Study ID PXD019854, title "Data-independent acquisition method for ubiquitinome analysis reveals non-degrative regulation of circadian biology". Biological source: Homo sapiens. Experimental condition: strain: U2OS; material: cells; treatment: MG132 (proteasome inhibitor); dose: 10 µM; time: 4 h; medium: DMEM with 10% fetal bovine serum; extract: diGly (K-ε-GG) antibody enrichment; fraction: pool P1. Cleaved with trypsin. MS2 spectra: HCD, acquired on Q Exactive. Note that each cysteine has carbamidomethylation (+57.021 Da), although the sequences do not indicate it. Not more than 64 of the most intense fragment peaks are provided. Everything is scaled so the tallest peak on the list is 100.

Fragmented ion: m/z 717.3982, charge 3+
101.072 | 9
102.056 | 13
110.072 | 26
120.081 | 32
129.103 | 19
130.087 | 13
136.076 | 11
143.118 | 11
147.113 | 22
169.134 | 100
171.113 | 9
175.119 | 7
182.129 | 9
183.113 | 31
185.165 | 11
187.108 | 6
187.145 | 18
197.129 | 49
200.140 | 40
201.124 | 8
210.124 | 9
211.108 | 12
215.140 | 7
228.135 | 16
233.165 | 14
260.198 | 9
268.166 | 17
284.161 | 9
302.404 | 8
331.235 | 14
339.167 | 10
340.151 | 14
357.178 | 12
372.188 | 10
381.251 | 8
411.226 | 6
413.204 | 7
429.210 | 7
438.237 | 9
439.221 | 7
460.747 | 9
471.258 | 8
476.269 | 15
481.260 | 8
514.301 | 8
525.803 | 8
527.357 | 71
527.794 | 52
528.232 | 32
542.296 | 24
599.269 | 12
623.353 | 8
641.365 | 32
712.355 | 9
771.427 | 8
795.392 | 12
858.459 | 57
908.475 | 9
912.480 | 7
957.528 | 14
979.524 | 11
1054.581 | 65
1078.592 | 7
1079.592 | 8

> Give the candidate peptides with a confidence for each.
QVEVK(gg)EGLVPVSEDPVAIK - confident, 99%

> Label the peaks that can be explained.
[(169.13, "internal VP-CO"), (527.36, "y5"), (1054.58, "y10"), (858.46, "y8"), (527.79, "y10++"), (197.13, "internal VP"), (200.14, "a2"), (528.23, "internal PVSED"), (542.30, "internal K(gg)EGL"), (147.11, "y1"), (129.10, "y1-H2O"), (268.17, "internal PVA"), (228.14, "b2"), (340.15, "b3-NH3"), (331.24, "y3"), (957.53, "y9"), (102.06, "Imm-E"), (130.09, "y1-NH3"), (211.11, "b2-NH3"), (357.18, "b3"), (979.52, "b8-H2O"), (143.12, "internal GL-CO"), (372.19, "internal K(gg)E"), (339.17, "b3-H2O"), (101.07, "a1"), (210.12, "b2-H2O"), (438.24, "b4-H2O"), (171.11, "internal GL"), (284.16, "internal PVS"), (260.20, "y2"), (471.26, "internal EVK(gg)"), (771.43, "y7"), (1079.59, "b9-H2O 13C"), (381.25, "internal PVAI"), (1078.59, "b9-H2O"), (429.21, "internal K(gg)EG"), (413.20, "internal PVSE"), (439.22, "b4-NH3"), (187.11, "internal VS")]

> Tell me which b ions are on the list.
b2 and b3.

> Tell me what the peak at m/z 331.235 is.
At m/z 331.235 the ion is y3, which denotes the last 3 residues (AIK), charge 1+.

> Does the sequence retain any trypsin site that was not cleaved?
Count: 0.